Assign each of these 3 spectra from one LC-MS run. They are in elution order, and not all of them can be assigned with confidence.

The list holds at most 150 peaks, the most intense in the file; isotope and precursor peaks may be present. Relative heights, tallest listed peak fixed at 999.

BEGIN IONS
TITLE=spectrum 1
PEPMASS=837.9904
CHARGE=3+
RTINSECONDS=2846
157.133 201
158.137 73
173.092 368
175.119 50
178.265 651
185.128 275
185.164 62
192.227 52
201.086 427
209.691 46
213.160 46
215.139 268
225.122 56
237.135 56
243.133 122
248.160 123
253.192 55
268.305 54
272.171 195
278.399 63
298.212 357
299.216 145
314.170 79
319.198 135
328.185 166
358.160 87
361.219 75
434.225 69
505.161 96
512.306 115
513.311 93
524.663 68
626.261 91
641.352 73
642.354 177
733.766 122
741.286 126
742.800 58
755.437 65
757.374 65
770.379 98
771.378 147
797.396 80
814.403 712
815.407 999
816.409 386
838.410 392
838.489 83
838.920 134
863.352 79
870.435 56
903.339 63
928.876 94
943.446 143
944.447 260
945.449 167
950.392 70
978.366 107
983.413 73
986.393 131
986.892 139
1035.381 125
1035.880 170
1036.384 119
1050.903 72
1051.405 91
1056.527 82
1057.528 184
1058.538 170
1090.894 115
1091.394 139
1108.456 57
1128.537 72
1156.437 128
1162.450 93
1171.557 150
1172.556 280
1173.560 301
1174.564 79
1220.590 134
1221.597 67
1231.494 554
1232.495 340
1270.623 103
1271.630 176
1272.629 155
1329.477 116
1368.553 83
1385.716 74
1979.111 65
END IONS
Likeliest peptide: AELEDMEEVHPS[Phospho]DEEEEDATK (prob. 95%)
Molecular formula: C98H151N24O49PS
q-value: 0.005
Measured neutral mass: 2510.949 Da
Order not shown by the fragments: A1-E2, D5-V9, P11-D13, T20-K21
Peaks accounted for: y2 = 248.160, y3 = 319.198, y4 = 434.225, y8 = 950.392, y11 = 1329.477, y12(2+) = 733.766, y17(2+) = 1035.381, y19(2+) = 1156.437, b2 = 201.086, b3 = 314.170, y11-H3PO4 = 1231.494, y12-H3PO4 = 1368.553, y15-H3PO4(2+) = 863.352, y15-H2O(2+) = 903.339, y16-H3PO4(2+) = 928.876, y17-H3PO4(2+) = 986.393, y18-H3PO4(2+) = 1050.903, y18-H2O(2+) = 1090.894, a2 = 173.092, int LED = 358.160, int EDME = 505.161, y17-H3PO4(2+) M+1 = 986.892, y17(2+) M+1 = 1035.880, y17(2+) M+2 = 1036.384, y18-H3PO4(2+) M+1 = 1051.405, y18-H2O(2+) M+1 = 1091.394, y11-H3PO4 M+1 = 1232.495

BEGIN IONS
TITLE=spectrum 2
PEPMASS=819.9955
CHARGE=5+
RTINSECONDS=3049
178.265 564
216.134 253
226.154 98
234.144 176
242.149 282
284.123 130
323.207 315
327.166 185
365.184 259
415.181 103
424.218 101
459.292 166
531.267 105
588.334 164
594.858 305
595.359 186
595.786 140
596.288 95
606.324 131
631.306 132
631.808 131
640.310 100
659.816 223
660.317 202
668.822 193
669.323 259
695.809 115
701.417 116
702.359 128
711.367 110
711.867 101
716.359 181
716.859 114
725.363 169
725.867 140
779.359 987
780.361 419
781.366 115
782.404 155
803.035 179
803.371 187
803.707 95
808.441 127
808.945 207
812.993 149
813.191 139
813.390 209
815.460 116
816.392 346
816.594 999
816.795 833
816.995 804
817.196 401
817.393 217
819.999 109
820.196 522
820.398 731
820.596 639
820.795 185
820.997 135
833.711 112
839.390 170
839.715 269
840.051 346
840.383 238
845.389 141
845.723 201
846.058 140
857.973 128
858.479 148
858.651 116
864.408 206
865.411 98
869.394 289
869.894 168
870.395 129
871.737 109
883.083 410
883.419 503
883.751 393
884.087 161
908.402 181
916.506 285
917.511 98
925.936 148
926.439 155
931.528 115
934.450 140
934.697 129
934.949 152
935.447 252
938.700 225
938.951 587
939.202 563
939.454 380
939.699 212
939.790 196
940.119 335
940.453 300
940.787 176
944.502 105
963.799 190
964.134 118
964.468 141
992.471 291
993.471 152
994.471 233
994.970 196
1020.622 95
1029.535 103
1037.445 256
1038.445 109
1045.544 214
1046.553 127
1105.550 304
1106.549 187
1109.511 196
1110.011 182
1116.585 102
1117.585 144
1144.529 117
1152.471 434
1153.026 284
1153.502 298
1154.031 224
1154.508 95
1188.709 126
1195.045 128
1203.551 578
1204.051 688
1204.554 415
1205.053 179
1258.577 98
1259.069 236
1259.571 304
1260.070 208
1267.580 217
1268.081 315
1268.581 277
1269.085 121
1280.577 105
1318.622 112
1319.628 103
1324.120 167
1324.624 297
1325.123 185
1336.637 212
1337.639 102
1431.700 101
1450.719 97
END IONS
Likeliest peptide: ESKPPKPADEEAGIIQTSTEHILSEQKDEEPTTDMSK (prob. 75%)
Measured neutral mass: 4094.941 Da
Peaks accounted for: y2 = 234.144, y3 = 365.184, y7 = 779.359, y8 = 908.402, y9 = 1037.445, y10 = 1152.471, y11 = 1280.577, y15(2+) = 869.394, y16(2+) = 925.936, y17(2+) = 994.471, y19(2+) = 1109.511, y20(2+) = 1153.026, y21(2+) = 1203.551, y22(2+) = 1267.580, y22(3+) = 845.389, y23(2+) = 1324.120, y23(3+) = 883.083, b12(2+) = 640.310, b13 = 1336.637, b13(2+) = 668.822, b14(2+) = 725.363, y2-H2O = 216.134, y12-H2O(2+) = 695.809, y21-NH3(2+) = 1195.045, y22-H2O(2+) = 1258.577, y22-NH3(2+) = 1259.069, b3-H2O = 327.166, b4-H2O = 424.218, b10-H2O(2+) = 531.267, b11-H2O(2+) = 595.786, b12-H2O(2+) = 631.306, b13-H2O = 1318.622, b13-H2O(2+) = 659.816, b14-H2O = 1431.700, b14-H2O(2+) = 716.359, precursor-H2O(5+) = 816.392, precursor-NH3(5+) = 816.594, precursor(5+) = 819.999, int KP = 226.154, int IQ = 242.149, int PAD = 284.123, int KPP = 323.207, int PTTD = 415.181, int PPKPAD = 606.324, b11-H2O(2+) M+1 = 596.288, b12-H2O(2+) M+1 = 631.808, b13-H2O(2+) M+1 = 660.317, b13(2+) M+1 = 669.323, b14-H2O(2+) M+1 = 716.859, b14(2+) M+1 = 725.867, y7 M+1 = 780.361, y7 M+2 = 781.366, precursor-NH3(5+) M+1 = 816.795, precursor-NH3(5+) M+2 = 816.995, precursor-NH3(5+) M+3 = 817.196, y22(3+) M+1 = 845.723, y22(3+) M+2 = 846.058, y15(2+) M+1 = 869.894, y15(2+) M+2 = 870.395, y23(3+) M+1 = 883.419, y23(3+) M+2 = 883.751, y23(3+) M+3 = 884.087, y16(2+) M+1 = 926.439, y17(2+) M+1 = 994.970, y9 M+1 = 1038.445, y19(2+) M+1 = 1110.011, y21(2+) M+1 = 1204.051, y21(2+) M+2 = 1204.554, y21(2+) M+3 = 1205.053, y22-NH3(2+) M+1 = 1259.571, y22-NH3(2+) M+2 = 1260.070, y22(2+) M+1 = 1268.081, y22(2+) M+2 = 1268.581, y22(2+) M+3 = 1269.085, b13-H2O M+1 = 1319.628, y23(2+) M+1 = 1324.624, y23(2+) M+2 = 1325.123, b13 M+1 = 1337.639

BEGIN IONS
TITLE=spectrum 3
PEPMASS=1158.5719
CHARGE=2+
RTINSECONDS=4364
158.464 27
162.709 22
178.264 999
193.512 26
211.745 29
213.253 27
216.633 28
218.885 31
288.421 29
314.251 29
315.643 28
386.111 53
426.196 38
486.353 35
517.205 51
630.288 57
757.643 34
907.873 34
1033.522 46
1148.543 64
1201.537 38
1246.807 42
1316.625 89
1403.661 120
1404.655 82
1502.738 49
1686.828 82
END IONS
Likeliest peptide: ENC[Carbamidomethyl]LILAVSPAN[Deamidated]SDLANSDALK (prob. 80%); ENC[Carbamidomethyl]LILAVSPANSDLAN[Deamidated]SDALK (prob. 10%)
Positional isomers that this scan does not fully resolve.
Measured neutral mass: 2315.129 Da
Peaks accounted for under the best match: y10 = 1033.522, y11 = 1148.543, y13 = 1316.625, y14 = 1403.661, y15 = 1502.738, y17 = 1686.828, b4 = 517.205, b5 = 630.288, b3-H2O = 386.111, y14 M+1 = 1404.655

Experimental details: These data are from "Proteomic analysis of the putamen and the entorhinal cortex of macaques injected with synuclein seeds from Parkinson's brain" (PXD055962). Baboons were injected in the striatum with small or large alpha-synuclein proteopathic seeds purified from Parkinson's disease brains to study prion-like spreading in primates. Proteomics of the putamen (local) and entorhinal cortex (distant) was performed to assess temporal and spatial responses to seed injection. Conditions of this sample: organism: Papio (baboon). Proteins were digested with trypsin. Fragmentation was carried out by HCD, with Orbitrap Fusion Lumos as the instrument.